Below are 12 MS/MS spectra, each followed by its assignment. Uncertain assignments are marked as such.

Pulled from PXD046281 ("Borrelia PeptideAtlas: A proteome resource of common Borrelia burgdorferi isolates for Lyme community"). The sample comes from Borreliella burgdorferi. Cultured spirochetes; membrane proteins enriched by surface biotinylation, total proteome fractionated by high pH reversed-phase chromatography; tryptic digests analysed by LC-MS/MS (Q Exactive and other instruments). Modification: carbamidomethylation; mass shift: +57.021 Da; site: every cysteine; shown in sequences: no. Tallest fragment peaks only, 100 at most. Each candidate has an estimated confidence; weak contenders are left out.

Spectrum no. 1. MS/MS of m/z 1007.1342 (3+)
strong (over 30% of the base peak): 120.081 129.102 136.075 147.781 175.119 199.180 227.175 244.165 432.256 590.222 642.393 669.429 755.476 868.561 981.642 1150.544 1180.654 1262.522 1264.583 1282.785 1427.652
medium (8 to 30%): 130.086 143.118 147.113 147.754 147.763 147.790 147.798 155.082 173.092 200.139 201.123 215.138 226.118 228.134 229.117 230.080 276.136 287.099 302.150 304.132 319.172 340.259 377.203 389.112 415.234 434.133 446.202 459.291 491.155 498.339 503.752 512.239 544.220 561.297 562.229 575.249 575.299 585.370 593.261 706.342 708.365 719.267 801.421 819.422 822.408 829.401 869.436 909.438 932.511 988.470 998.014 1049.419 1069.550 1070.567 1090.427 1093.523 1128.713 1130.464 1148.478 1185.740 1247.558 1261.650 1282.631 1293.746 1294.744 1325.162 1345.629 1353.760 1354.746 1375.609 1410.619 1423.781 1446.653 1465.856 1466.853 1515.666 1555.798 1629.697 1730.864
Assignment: IILTGSSM[Oxidation]IFSDYM[Oxidation]YNGSPSNFELSGR with an M+1 precursor
Probability correct: 99%
Ion assignments: 120.081: F immonium | 136.075: Y immonium | 175.119: y1 | 199.180: a2 | 227.175: b2 | 302.150: y3-NH3 | 319.172: y3 | 340.259: b3 | 415.234: y4-NH3 | 432.256: y4 | 446.202: internal-PSNF | 503.752: y9^2 | 561.297: y5 | 575.249: internal-PSNFE | 708.365: y6 | 801.421: b8-H2O | 819.422: b8 | 822.408: y7 | 909.438: y8 | 932.511: b9 | 1093.523: y10 | 1150.544: y11 | 1247.558: y12-NH3 | 1264.583: y12 | 1410.619: y13-NH3 | 1427.652: y13

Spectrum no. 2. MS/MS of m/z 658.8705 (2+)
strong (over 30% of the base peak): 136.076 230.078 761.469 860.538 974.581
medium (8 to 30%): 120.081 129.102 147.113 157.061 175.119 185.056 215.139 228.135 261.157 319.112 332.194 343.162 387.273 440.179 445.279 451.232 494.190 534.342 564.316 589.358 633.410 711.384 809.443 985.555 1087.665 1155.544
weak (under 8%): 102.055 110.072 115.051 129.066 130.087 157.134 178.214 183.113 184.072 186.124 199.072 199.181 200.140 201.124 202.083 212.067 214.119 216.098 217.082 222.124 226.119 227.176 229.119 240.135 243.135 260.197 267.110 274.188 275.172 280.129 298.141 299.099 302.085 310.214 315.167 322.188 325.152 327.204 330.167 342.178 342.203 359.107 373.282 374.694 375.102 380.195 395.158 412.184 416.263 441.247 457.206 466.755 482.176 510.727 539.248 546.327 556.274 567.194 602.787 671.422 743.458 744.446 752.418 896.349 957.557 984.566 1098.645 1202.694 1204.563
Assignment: NN[Deamidated]INVQVFLVR
Probability correct: 90%
Not ruled out: N[Deamidated]NINVQVFLVR (prob. 10%)
These differ only in where the modification sits.
Ion assignments (best match): 120.081: F immonium | 175.119: y1 | 186.124: internal-NV-CO | 200.140: internal-IN-CO | 201.124: internal-N[Deamidated]I-CO | 202.083: a2 | 212.067: b2-H2O | 214.119: internal-NV | 228.135: internal-IN | 229.119: internal-N[Deamidated]I | 230.078: b2 | 261.157: internal-FL | 274.188: y2 | 315.167: a3 | 325.152: b3-H2O | 327.204: internal-INV | 342.178: internal-NVQ | 343.162: b3 | 387.273: y3 | 440.179: b4-NH3 | 441.247: internal-NVQV | 457.206: b4 | 534.342: y4 | 539.248: b5-NH3 | 556.274: b5 | 633.410: y5 | 744.446: y6-NH3 | 761.469: y6 | 860.538: y7 | 957.557: y8-NH3 | 974.581: y8 | 1087.665: y9 | 1202.694: y10

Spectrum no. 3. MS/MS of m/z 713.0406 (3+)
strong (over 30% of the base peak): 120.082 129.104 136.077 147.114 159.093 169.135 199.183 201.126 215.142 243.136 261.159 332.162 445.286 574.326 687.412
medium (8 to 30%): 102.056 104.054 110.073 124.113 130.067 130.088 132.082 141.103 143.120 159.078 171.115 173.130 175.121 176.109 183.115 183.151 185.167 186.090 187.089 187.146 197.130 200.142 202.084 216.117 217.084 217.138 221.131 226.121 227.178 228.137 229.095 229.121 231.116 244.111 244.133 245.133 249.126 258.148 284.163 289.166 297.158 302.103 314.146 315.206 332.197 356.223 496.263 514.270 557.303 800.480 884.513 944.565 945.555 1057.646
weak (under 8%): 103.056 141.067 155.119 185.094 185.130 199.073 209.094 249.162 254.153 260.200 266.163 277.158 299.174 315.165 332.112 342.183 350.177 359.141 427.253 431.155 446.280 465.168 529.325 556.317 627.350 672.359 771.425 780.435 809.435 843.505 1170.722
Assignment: FTTISLGWDSNNIIELANK with an M+1 precursor
Probability correct: 50%
Not ruled out: FTTISLGWDSN[Deamidated]NIIELANK (prob. 25%); FTTISLGWDSNN[Deamidated]IIELANK (prob. 15%)
Ion assignments (best match): 102.056: E immonium | 120.082: F immonium | 129.104: y1-H2O | 130.088: y1-NH3 | 147.114: y1 | 159.093: W immonium | 221.131: a2 | 231.116: b2-H2O | 244.133: y2-NH3 | 249.126: b2 | 258.148: internal-SLG | 261.159: y2 | 299.174: internal-LAN | 332.162: b3-H2O | 332.197: y3 | 342.183: internal-NNI | 350.177: b3 | 356.223: internal-IIE | 359.141: internal-GWD | 427.253: internal-IELA | 431.155: internal-DSNN | 445.286: y4 | 556.317: y5-H2O | 557.303: y5-NH3 | 574.326: y5 | 687.412: y6

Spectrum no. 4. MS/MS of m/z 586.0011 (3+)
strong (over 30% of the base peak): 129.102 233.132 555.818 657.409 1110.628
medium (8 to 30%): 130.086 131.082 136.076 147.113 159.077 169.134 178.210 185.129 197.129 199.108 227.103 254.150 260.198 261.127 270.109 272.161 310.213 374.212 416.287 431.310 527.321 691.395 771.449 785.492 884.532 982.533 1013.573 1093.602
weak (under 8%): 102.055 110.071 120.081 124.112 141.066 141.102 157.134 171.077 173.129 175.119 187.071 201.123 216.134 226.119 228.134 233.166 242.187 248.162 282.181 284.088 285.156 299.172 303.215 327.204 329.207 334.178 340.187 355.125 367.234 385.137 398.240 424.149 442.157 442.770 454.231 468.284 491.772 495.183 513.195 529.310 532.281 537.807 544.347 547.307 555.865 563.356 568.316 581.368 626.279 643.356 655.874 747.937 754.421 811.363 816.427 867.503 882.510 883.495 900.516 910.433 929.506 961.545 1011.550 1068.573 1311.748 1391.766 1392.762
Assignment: M[Oxidation]LIASIPEINPEKRK with an M+1 precursor
Probability correct: 99%
Ion assignments: 102.055: E immonium | 129.102: y1-H2O | 130.086: y1-NH3 | 131.082: internal-AS-CO | 141.066: internal-AS-H2O | 147.113: y1 | 157.134: internal-IA-CO | 159.077: internal-AS | 173.129: internal-SI-CO | 185.129: internal-IA | 197.129: b2-CH4SO | 199.108: internal-PE-CO | 201.123: internal-SI | 227.103: internal-PE | 228.134: internal-IN | 233.132: a2 | 254.150: internal-IAS-H2O | 261.127: b2 | 272.161: internal-IAS | 303.215: y2 | 310.213: b3-CH4SO | 329.207: y5^2 | 340.187: internal-IPE | 374.212: b3 | 431.310: y3 | 442.770: y7^2 | 454.231: internal-PEIN | 468.284: b5-CH4SO | 532.281: b5 | 547.307: y9-NH3^2 | 555.818: y9^2 | 581.368: b6-CH4SO | 655.874: y11^2 | 657.409: y5 | 691.395: y12^2 | 747.937: y13^2 | 754.421: y6-NH3 | 771.449: y6 | 867.503: y7-NH3 | 884.532: y7 | 1013.573: y8 | 1093.602: y9-NH3 | 1110.628: y9

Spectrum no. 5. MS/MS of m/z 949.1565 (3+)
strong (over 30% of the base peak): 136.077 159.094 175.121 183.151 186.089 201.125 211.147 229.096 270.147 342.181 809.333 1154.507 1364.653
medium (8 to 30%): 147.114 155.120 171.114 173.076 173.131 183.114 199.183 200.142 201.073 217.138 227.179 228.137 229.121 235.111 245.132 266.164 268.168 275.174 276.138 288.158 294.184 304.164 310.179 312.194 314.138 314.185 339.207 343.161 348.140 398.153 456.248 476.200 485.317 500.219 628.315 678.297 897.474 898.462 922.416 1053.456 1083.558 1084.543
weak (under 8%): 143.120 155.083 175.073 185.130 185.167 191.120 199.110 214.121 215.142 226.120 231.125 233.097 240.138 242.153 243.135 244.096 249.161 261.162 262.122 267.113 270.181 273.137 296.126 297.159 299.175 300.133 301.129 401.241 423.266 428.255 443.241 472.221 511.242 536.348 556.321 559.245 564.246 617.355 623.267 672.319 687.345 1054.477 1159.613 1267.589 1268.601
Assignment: not identified

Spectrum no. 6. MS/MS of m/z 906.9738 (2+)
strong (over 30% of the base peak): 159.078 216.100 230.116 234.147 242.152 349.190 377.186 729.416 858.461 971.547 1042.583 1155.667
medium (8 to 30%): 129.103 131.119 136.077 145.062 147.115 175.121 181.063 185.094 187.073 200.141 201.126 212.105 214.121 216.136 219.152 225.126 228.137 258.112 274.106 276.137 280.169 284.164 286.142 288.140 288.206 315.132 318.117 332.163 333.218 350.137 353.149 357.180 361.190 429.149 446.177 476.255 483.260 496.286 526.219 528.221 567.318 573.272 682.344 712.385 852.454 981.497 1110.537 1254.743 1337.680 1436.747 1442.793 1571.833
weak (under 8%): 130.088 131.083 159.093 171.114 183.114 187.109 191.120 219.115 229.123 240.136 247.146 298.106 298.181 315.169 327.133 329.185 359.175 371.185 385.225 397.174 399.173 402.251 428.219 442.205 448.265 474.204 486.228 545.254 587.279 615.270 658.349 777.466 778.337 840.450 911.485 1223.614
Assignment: unassigned

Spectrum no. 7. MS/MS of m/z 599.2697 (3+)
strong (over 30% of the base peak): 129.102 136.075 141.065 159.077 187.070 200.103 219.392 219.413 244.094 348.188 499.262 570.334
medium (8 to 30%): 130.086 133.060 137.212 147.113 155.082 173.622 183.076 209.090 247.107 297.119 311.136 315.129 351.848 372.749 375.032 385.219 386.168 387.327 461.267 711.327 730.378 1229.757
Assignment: unknown

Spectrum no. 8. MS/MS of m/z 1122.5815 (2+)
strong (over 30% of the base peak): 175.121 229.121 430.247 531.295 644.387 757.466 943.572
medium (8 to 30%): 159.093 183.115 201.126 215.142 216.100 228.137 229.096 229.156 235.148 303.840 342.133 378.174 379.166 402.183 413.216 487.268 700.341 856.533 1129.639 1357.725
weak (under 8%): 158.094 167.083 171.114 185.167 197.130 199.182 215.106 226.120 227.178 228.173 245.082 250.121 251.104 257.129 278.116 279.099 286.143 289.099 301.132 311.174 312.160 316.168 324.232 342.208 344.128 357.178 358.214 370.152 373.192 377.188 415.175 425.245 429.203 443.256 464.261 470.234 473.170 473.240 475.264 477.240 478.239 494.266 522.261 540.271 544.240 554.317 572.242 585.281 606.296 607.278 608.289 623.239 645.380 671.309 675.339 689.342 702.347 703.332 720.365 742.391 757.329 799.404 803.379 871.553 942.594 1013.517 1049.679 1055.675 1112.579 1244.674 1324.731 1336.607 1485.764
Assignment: no reliable match

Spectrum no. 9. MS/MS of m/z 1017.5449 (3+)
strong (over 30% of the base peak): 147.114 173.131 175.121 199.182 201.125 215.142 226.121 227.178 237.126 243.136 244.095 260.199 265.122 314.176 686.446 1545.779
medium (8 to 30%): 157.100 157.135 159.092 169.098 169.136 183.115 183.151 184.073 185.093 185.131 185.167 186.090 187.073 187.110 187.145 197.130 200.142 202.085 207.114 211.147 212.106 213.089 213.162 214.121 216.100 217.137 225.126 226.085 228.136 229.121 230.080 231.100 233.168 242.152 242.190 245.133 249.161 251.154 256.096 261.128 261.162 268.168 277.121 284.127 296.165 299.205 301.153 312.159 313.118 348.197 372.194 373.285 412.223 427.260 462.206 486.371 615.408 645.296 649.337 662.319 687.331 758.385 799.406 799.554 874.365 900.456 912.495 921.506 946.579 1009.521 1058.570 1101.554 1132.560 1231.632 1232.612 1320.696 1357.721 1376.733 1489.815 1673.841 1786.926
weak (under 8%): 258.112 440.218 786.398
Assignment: SLFENALKDNVTEVLSDNNFLAELIIK with an M+1 precursor
Probability correct: 85%
Ion assignments: 147.114: y1 | 173.131: a2 | 183.115: b2-H2O | 187.145: y3^2 | 201.125: b2 | 242.190: y2-H2O | 260.199: y2 | 296.165: internal-LAE-H2O | 299.205: y5-H2O^2 | 314.176: internal-LAE | 348.197: b3 | 373.285: y3 | 427.260: internal-LAEL | 462.206: internal-FENA | 486.371: y4 | 615.408: y5 | 645.296: b6-NH3 | 662.319: b6 | 686.446: y6 | 758.385: b7-NH3 | 799.554: y7 | 946.579: y8 | 1132.560: b10 | 1231.632: b11 | 1376.733: y12 | 1489.815: y13 | 1673.841: b15

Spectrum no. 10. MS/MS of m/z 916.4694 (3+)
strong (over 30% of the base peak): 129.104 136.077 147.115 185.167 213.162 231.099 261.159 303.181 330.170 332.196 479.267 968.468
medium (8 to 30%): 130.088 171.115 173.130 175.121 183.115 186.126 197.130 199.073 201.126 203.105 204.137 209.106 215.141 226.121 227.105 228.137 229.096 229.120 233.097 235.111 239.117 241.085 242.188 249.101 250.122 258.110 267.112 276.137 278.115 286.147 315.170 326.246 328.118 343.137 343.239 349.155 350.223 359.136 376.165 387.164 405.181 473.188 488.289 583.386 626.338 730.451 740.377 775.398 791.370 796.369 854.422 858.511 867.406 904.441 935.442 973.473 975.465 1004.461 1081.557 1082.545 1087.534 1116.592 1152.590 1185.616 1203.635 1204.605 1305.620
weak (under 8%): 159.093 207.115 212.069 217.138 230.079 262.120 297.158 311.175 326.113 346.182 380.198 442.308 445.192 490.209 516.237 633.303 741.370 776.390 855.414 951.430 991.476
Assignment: not identified

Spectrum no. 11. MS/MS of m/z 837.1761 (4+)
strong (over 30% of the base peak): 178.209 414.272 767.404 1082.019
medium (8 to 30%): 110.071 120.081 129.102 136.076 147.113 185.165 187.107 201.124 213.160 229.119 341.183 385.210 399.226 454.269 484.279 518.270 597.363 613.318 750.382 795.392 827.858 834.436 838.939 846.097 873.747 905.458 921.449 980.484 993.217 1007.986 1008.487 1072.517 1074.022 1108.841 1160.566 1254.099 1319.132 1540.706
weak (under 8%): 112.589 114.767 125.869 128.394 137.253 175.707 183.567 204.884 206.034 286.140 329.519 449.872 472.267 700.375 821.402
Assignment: none found

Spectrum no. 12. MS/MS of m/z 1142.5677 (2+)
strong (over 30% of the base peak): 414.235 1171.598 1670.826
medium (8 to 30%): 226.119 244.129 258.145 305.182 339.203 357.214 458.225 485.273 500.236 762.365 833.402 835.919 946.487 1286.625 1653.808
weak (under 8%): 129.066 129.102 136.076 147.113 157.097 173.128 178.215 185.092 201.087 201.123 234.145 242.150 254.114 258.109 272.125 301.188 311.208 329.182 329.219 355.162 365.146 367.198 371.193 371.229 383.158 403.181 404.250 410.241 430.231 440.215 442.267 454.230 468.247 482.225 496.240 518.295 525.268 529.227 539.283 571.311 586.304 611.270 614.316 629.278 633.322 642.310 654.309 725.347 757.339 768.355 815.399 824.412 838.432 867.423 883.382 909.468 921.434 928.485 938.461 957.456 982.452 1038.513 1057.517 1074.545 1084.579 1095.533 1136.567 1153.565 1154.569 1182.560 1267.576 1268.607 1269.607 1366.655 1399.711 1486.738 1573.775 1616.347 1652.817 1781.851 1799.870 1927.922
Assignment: [Acetyl]-ISLGAEPSSLDPQLAEDNVASK with an M+1 precursor
Probability correct: 90%
Ion assignments: 129.066: internal-GA | 129.102: y1-H2O | 147.113: y1 | 157.097: internal-PS-CO | 173.128: internal-SL-CO | 185.092: internal-PS | 201.087: internal-AE | 201.123: internal-SL | 226.119: internal-PQ | 234.145: y2 | 242.150: internal-QL | 254.114: internal-PSS-H2O | 258.109: internal-GAE | 258.145: internal-SLG | 272.125: internal-PSS | 305.182: y3 | 329.182: internal-SLGA | 339.203: internal-PQL | 355.162: internal-GAEP | 371.193: internal-LGAE | 403.181: internal-SSLD | 404.250: y4 | 410.241: internal-PQLA | 454.230: internal-LDPQ | 500.236: internal-PSSLD | 518.295: y5 | 539.283: internal-PQLAE | 586.304: y11^2 | 633.322: y6 | 654.309: internal-PQLAED | 762.365: y7 | 815.399: y8-H2O | 833.402: y8 | 835.919: y16^2 | 946.487: y9 | 1057.517: y10-NH3 | 1074.545: y10 | 1154.569: y11-NH3 | 1171.598: y11 | 1268.607: y12-H2O | 1269.607: y12-NH3 | 1286.625: y12 | 1399.711: y13 | 1486.738: y14 | 1573.775: y15 | 1652.817: y16-H2O | 1653.808: y16-NH3 | 1670.826: y16 | 1781.851: y17-H2O | 1799.870: y17 | 1927.922: y19